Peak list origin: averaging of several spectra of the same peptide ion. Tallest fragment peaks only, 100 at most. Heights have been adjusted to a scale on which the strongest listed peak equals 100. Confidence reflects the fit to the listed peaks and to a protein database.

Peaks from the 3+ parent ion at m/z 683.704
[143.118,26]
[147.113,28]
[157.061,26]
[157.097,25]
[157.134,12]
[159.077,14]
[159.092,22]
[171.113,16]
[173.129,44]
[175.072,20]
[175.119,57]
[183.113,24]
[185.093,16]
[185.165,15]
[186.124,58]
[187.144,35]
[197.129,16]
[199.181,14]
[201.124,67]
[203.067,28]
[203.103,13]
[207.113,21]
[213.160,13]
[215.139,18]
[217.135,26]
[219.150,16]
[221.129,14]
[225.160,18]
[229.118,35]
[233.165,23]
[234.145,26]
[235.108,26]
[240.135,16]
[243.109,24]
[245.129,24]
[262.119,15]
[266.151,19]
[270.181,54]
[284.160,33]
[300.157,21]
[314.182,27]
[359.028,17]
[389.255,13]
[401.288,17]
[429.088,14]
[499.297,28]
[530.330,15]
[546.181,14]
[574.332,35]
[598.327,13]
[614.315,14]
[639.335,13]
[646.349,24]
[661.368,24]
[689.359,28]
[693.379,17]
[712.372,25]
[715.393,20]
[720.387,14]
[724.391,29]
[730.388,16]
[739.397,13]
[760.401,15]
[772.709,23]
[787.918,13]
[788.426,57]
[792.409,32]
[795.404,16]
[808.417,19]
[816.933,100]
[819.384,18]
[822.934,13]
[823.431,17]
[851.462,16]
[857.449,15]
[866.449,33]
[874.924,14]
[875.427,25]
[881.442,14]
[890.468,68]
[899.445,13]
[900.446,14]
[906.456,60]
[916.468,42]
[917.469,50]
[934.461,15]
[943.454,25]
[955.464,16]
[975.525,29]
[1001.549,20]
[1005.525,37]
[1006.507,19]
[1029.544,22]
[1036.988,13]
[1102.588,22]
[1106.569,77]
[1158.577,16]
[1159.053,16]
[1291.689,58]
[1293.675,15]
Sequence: VGLFGGAGVGKTVNMMELIR [0.99]
PTMs: none; Elemental formula: C90H153N25O25S2; Monoisotopic mass: 2048.0911 Da; Intensity explained: 34%; Cleavages seen: 15 of 19; Organism: Escherichia coli; Order not fixed by the main ion series: G6-A7, G8-V9, G10-K11
Fragment assignments:
mz,ion
175.119,y1
401.288,y3
530.330,y4
661.368,y5
792.409,y6
906.456,y7
1005.525,y8
1106.569,y9
1291.689,y11
646.349,y11²⁺
724.391,y13²⁺
788.426,y15²⁺
816.933,y16²⁺
890.468,y17²⁺
975.525,y19²⁺
157.097,b2
270.181,b3
760.401,b16²⁺
715.393,y13-H2O²⁺
808.417,y16-NH3²⁺
243.109,internal GGAG
262.119,internal FGG

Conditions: Sample organism: Escherichia coli. Fragmentation by HCD.